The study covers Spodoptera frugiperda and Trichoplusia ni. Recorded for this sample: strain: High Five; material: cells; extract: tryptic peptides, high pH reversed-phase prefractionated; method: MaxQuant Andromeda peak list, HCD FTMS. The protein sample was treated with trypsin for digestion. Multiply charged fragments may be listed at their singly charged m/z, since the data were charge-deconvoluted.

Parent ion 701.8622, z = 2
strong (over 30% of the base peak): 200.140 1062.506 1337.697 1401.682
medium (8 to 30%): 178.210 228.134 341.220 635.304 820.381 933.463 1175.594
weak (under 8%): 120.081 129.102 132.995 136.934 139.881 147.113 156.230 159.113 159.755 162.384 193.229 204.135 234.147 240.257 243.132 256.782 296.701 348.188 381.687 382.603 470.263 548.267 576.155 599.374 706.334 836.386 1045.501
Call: NLIELNASAENSK, probability 99%
PTMs: none
Theoretical neutral mass: 1401.7100 Da
Error: -0.1 ppm
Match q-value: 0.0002
Peaks accounted for:
129.102 → y1-H2O
147.113 → y1
200.140 → a2
228.134 → b2
234.147 → y2
243.132 → internal IE
341.220 → b3
348.188 → y3
470.263 → b4
548.267 → y5
635.304 → y6
706.334 → y7
820.381 → y8
933.463 → y9
1062.506 → y10
1175.594 → y11